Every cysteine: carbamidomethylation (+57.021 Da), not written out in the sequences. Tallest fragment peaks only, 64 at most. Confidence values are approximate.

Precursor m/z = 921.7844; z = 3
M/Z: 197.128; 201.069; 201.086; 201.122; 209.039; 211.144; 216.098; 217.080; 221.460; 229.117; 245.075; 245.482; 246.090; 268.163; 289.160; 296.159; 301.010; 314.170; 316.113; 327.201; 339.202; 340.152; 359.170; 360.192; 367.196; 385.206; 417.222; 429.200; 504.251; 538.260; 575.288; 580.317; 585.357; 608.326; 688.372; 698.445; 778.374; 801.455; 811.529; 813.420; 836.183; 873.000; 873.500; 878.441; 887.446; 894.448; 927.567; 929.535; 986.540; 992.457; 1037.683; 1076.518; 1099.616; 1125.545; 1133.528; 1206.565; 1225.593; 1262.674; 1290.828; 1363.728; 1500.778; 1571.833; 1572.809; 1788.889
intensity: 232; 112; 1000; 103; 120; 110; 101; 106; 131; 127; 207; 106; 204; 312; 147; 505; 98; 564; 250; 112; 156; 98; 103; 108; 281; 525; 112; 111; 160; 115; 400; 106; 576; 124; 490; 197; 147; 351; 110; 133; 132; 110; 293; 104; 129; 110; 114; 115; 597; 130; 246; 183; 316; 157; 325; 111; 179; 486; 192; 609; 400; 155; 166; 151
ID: EAIAIDEAYSEAHTYLGQILASQNR
Estimated confidence: high, 99%
Modifications: none | Chemical formula: C120H187N33O42 | Monoisotopic mass: 2762.3511 Da | Mass error: -7.1 ppm | Cleavages seen: 17 of 24 | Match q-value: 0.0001 | Order not fixed by the main ion series: E1-A2, D6-Y9, S10-E11, G17-Q18, N24-R25
Assignments: b2 (201.086) | y12 (1363.728) | y9 (986.540) | b3 (314.170) | b4 (385.206) | b3-H2O (296.159) | y6 (688.372) | y11 (1262.674) | y5 (575.288) | y13 (1500.778) | y7 (801.455) | y20(2+) (1133.528) | y10 (1099.616) | b4-H2O (367.196) | DEA internal (316.113) | DE internal (245.075) | y22(2+) (1225.593) | y4 (504.251) | y14 (1571.833) | y2 (289.160) | ID internal (229.117) | y3 (417.222) | y16(2+) (894.448) | SE internal (217.080) | ID-CO internal (201.122) | SQ internal (216.098)

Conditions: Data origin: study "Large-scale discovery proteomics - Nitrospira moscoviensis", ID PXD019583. Species of origin: Nitrospira moscoviensis. Sample conditions: run type: fraction series; strain: M-1; genome: NZ_CP011801.1; material: cells; medium: NOB mineral salts medium with nitrite; setting: membrane bioreactor, steady state; extract: soluble protein fraction, high pH reversed-phase fractionated; fraction: high pH fraction 7. Enzymatic digestion was performed using trypsin. For these measurements the instrument was Q Exactive.